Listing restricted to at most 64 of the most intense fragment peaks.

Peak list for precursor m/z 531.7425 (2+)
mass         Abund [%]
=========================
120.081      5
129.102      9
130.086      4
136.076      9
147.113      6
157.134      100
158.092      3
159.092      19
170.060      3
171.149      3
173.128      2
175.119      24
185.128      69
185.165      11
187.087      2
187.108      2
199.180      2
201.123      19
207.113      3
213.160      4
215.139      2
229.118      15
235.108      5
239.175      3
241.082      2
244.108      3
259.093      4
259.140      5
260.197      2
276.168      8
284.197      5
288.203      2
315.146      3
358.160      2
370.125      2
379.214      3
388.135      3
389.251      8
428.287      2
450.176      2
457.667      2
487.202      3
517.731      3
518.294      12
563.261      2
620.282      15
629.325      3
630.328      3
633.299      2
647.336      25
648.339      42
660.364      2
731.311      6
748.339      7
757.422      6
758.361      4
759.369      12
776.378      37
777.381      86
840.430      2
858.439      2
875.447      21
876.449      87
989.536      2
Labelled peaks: y1 +R at 175.12 | y3 +C[Carbamidomethyl]D at 450.18 | y4 +L at 563.26 | y5 +G at 620.28 | y6 +Q at 748.34 | b3 +AGW at 315.15 | y1-NH3 at 158.09 | y6-NH3 at 731.31 | immonium W at 159.09
Plausible peptides:
#1 AGWQGLC[Carbamidomethyl]DR	90%
Monoisotopic mass: 1061.4713 Da
Matched intensity: 11%
Measured neutral mass: 1061.470 Da

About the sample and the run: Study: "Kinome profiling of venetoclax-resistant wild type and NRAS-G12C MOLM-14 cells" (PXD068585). The sample was obtained from Homo sapiens. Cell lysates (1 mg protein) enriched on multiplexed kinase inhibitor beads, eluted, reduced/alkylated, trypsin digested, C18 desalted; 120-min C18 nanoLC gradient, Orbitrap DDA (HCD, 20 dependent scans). Conditions of this sample: strain: MOLM-14; material: cells; genotype: NRAS G12C; extract: multiplexed kinase inhibitor bead enrichment. Proteins were subjected to digestion with trypsin. How were the spectra acquired? On Q Exactive HF, using HCD.